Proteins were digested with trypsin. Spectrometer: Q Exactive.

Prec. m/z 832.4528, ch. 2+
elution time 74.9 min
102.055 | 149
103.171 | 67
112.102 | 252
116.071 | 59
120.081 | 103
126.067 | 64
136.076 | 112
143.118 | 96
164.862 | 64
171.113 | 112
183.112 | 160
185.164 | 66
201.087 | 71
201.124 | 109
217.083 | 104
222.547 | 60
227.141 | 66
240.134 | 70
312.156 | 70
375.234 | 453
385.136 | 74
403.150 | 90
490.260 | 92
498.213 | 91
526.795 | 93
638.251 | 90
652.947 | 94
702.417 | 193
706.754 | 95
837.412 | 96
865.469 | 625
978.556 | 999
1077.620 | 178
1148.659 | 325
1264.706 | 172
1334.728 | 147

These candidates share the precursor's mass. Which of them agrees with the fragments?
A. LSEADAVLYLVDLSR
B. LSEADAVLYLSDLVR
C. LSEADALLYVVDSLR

A. Per candidate, the matched b and y ions number 9 for A, 7 for B and 6 for C.

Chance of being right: 99%
Peaks accounted for:
* 375.234 = y(3)
* 490.260 = y(4)
* 702.417 = y(6)
* 865.469 = y(7)
* 978.556 = y(8)
* 1077.620 = y(9)
* 1148.659 = y(10)
* 1334.728 = y(12)
* 201.124 = b(2)
* 183.112 = b(2)-18
* 312.156 = b(3)-18
* 498.213 = b(5)-18
* 143.118 = internal AV-28
* 171.113 = internal AV
* 201.087 = internal EA
* 217.083 = internal SE
* 102.055 = imm(E)
* 136.076 = imm(Y)